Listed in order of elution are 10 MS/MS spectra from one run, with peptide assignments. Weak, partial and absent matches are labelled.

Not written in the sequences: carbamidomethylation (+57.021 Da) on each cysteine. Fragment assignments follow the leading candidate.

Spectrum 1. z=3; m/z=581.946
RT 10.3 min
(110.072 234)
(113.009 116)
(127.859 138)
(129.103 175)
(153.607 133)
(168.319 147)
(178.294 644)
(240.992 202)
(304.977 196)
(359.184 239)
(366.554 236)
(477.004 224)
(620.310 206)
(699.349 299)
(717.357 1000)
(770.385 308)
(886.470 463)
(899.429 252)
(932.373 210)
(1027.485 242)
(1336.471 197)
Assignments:
y6 620.310
y7 717.357
y7^2 359.184
b6 699.349
b7 770.385
b8 899.429
b9 1027.485
Candidate: ADREVQAEQPSSSSPR, probability 0.90
Modifications: none | Source protein: RNA-binding motif protein, X-linked 2 (RBMX2, Q9Y388) | Neutral mass: 1742.816 Da

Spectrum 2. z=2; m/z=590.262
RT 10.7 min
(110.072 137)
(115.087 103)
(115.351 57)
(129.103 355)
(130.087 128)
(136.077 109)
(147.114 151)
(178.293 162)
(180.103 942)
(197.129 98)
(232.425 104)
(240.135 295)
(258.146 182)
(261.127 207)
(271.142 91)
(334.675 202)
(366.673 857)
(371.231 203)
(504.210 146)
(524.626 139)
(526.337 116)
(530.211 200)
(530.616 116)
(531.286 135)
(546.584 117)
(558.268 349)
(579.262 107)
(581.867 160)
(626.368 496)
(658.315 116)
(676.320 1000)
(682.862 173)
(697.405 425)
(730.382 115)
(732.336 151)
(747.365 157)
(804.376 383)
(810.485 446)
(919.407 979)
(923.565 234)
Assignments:
y1 147.114
y5 579.262
y6 676.320
y7 747.365
y8 804.376
y9 919.407
b2 261.127
b5 504.210
y1-H2O 129.103
y1-NH3 130.087
y2-H2O 258.146
y6-H2O 658.315
b2-CH4SO 197.129
p-CH4SO^2 558.268
int(PSESE) 530.211
Candidate: LM[+15.9949]DGAPSESEK, probability 0.99
Modifications: oxidation on M2 | Source protein: Histone-lysine N-methyltransferase SMYD3 (SMYD3, Q9H7B4) | Neutral mass: 1178.509 Da

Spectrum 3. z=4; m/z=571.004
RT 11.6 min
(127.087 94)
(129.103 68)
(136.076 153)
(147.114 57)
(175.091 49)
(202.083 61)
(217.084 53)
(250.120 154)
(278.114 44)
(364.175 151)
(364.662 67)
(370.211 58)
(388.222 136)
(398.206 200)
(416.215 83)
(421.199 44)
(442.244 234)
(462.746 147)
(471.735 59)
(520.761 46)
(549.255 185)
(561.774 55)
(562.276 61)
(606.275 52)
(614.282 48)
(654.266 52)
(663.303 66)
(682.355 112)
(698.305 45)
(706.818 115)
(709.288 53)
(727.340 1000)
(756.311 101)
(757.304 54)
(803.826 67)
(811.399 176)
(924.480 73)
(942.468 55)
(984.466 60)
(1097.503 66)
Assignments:
y1 147.114
y10 1097.503
y10^2 549.255
y11^2 606.275
y12^2 663.303
y13^2 706.818
b6 756.311
b12^2 698.305
y1-H2O 129.103
a2 175.091
imm. Y 136.076
Candidate: AMDKM[+15.9949]YLSNNPNSHTDNNAK, probability 0.50 / AM[+15.9949]DKMYLSNNPNSHTDNNAK, probability 0.40
The peaks do not settle the modification site.
Source protein: Transcription factor AP-2-alpha (TFAP2A, P05549) | Neutral mass: 2279.987 Da

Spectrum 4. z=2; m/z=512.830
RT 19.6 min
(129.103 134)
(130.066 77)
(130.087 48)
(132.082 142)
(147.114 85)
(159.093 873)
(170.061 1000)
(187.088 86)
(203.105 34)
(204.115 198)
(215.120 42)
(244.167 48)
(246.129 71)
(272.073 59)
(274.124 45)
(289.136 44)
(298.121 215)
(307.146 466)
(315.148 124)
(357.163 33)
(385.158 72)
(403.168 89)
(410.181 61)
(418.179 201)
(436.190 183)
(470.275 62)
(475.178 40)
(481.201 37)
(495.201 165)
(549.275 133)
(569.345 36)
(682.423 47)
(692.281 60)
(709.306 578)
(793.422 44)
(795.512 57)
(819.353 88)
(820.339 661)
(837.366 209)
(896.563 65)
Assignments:
y4 470.275
y5 569.345
y6 682.423
y7 795.512
y8 896.563
Candidate: KTLLVPTPR, probability 0.90
Modifications: none | Source protein: Methenyltetrahydrofolate synthase domain-containing protein (MTHFSD, Q2M296) | Neutral mass: 1023.645 Da
Likely co-fragmented peptide: WQCIECK/2 at m/z 512.22, with y1 147.114, y2 307.146, b2 315.148, y3 436.190, b3 475.178, y4 549.275, y5 709.306, y6 837.366

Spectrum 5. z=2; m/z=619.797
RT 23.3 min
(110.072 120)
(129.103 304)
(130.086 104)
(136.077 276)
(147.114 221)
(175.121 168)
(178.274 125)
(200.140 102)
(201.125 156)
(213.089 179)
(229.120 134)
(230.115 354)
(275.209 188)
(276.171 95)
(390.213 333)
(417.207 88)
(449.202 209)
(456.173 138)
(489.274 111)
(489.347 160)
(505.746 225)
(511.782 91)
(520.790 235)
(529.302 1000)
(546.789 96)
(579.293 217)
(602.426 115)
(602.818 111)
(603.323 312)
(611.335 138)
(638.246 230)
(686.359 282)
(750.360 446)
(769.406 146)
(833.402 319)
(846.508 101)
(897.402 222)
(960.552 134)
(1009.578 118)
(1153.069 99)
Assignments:
y1 175.121
y2 276.171
y3 390.213
y4 489.274
y5 603.323
y6 750.360
y7 897.402
y7^2 449.202
y8^2 505.746
b2 229.120
y6-CH4SO 686.359
y7-CH4SO 833.402
y7-CH4SO^2 417.207
a2 201.125
Candidate: LDLM[+15.9949]M[+15.9949]NVNTR, probability 0.99
Modifications: oxidation on M4 and oxidation on M5 | Source protein: Hydroxysteroid dehydrogenase-like protein 2 (HSDL2, Q6YN16) | Neutral mass: 1237.579 Da

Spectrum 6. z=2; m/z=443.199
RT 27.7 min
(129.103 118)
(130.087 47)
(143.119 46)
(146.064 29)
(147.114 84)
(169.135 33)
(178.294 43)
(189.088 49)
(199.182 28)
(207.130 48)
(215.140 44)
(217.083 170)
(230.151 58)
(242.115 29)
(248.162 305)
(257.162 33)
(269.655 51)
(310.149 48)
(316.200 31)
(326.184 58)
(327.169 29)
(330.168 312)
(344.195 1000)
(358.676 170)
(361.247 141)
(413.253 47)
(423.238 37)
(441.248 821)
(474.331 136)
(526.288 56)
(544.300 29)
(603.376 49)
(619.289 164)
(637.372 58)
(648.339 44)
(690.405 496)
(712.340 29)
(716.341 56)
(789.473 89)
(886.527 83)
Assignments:
y1 147.114
y6 712.340
y1-H2O 129.103
y1-NH3 130.087
y6-CH4SO 648.339
a1 146.064
Candidate: [+42.0106]-MM[+15.9949]M[+15.9949]ALSK, probability 0.70 / [+42.0106]-M[+15.9949]MM[+15.9949]ALSK, probability 0.10 / [+42.0106]-M[+15.9949]M[+15.9949]MALSK, probability 0.05
The peaks do not settle the modification site.
Source protein: SWI/SNF-related matrix-associated actin-dependent regulator of chromatin subfamily B member 1 (SMARCB1, Q12824) | Neutral mass: 884.383 Da

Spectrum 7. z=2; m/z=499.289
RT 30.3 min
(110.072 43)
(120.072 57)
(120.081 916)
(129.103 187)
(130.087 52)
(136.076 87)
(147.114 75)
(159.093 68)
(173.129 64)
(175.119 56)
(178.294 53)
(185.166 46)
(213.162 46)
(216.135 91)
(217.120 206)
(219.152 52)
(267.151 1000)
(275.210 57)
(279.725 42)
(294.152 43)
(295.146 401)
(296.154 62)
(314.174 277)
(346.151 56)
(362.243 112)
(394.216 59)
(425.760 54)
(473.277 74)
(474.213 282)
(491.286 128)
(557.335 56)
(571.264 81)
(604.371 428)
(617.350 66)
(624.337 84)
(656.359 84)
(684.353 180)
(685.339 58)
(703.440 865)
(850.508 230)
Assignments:
y1 147.114
y2 275.210
y3 362.243
y4 491.286
y5 604.371
y6 703.440
y7 850.508
y7^2 425.760
b2 295.146
b3 394.216
y1-H2O 129.103
y1-NH3 130.087
y4-H2O 473.277
a2 267.151
int(VL-CO) 185.166
int(VL) 213.162
int(SK) 216.135
imm. F 120.081
Candidate: FFVLESKK, probability 0.99
Modifications: none | Source protein: Isoform 3 of Methenyltetrahydrofolate synthase domain-containing protein (MTHFSD, Q2M296-3) | Neutral mass: 996.563 Da

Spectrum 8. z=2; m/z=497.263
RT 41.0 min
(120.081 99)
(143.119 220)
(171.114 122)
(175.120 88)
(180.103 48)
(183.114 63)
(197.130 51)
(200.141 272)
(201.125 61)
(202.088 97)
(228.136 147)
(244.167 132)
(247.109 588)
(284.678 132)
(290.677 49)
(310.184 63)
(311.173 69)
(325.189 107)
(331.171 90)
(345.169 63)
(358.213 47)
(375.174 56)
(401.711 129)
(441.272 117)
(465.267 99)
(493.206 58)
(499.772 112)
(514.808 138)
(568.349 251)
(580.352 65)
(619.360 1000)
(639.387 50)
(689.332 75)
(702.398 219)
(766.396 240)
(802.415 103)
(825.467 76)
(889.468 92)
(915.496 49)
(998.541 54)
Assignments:
y1 175.120
y5 619.360
y5^2 310.184
y6 766.396
b2 228.136
b3 375.174
y6-CH4SO 702.398
b3-CH4SO 311.173
a2 200.141
p-CH4SO^2 465.267
imm. F 120.081
Candidate: NLM[+15.9949]PSFIR, probability 0.90
Modifications: oxidation on M3 | Source protein: Protein salvador homolog 1 (SAV1, Q9H4B6) | Neutral mass: 992.511 Da

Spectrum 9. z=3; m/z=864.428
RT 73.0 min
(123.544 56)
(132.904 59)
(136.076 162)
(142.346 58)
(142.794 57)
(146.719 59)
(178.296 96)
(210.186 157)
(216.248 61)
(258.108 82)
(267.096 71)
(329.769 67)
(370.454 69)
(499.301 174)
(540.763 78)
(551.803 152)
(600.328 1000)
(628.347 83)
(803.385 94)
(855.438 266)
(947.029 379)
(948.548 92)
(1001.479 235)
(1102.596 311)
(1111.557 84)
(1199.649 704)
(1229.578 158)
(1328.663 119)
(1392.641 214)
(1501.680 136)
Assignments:
y5 499.301
y6 628.347
y10 1102.596
y10^2 551.803
y11 1199.649
y11^2 600.328
b7 803.385
b9 1001.479
b11 1229.578
b12 1392.641
b10-H2O^2 540.763
imm. Y 136.076
Candidate: M[+15.9949]LDRDVGPTPMYPPTYLEPGIGR, probability 0.90
Modifications: oxidation on M1 | Source protein: LIM domain-binding protein 1 (LDB1, Q86U70) | Neutral mass: 2590.262 Da

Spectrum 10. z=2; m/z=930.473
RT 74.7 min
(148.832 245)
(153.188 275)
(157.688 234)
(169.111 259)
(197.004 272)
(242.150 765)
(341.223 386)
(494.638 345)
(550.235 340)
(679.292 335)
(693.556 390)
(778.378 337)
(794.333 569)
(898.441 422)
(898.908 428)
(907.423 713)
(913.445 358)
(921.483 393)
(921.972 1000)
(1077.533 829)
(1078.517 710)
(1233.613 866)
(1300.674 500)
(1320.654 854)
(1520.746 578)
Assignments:
y5 679.292
y6 794.333
y7 907.423
y9 1077.533
y11 1233.613
y12 1320.654
b2 242.150
b3 341.223
p-H2O^2 921.483
p-NH3^2 921.972
Candidate: QLVAQSGVAVIDCSWAR, probability 0.98
Modifications: only the fixed ones | Source protein: 18S rRNA aminocarboxypropyltransferase (TSR3, Q9UJK0) | Neutral mass: 1858.931 Da

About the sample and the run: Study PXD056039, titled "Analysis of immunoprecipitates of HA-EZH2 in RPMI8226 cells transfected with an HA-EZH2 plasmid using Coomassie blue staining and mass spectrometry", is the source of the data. Organism: Homo sapiens. The sample: strain: RPMI8226; material: myeloma cell line immunoprecipitate; genotype: transfected with HA-EZH2 plasmid; treatment: anti-HA immunoprecipitation (bait HA-EZH2); extract: anti-HA immunoprecipitate, SDS-PAGE gel band, trypsin digest. enzyme=trypsin. These are HCD spectra acquired on LTQ Orbitrap.